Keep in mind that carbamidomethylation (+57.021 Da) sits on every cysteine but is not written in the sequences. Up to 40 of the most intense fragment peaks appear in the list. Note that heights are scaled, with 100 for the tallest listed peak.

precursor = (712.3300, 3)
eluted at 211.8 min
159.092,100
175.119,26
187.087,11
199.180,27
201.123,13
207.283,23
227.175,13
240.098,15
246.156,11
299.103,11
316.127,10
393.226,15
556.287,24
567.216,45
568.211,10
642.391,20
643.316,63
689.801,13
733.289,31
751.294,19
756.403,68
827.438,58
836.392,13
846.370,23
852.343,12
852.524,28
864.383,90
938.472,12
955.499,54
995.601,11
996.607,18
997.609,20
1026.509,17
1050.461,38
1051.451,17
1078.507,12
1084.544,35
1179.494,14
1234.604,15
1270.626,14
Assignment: HGEQDPSLWEQALSYFAR picked at isotope +1
Confidence: 0.90
Modifications: none | Formula: C96H136N26O30 | Calculated monoisotopic mass: 2132.9916 Da | Explained intensity: 74% | Backbone bonds with an ion: 12 of 17 | Source protein: Vacuolar protein sorting-associated protein 11 homolog (VPS11, Q9H270) | Position in protein: 712-729 | Protein's organism: Homo sapiens | Neutral mass: 2133.968 Da (M+1 peak) | Stretches of unproven order: H1-D5, P6-S7
Annotation:
mz,ion
159.092,imm(W)
864.383,b8
756.403,y6
643.316,y5
827.438,y7
955.499,y8
567.216,b5
1050.461,b9
1084.544,y9
733.289,b7-H2O
175.119,y1
556.287,y4
846.370,b8-H2O
751.294,b7
393.226,y3
1270.626,y10
1179.494,b10
201.123,SL internal
689.801,b12 2+
836.392,a8
938.472,y8-NH3
246.156,y2
316.127,WE internal

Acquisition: Organism: Homo sapiens. Sample conditions: strain: OVISE; material: cultured cells; genotype: ARID1A mutant with tet-inducible wild-type ARID1A; treatment: doxycycline (ARID1A induction); dose: 1 µg/ml; time: 96 h; medium: RPMI 1640 with 10% fetal calf serum. The proteins were cleaved with trypsin. MS/MS fragmentation: HCD.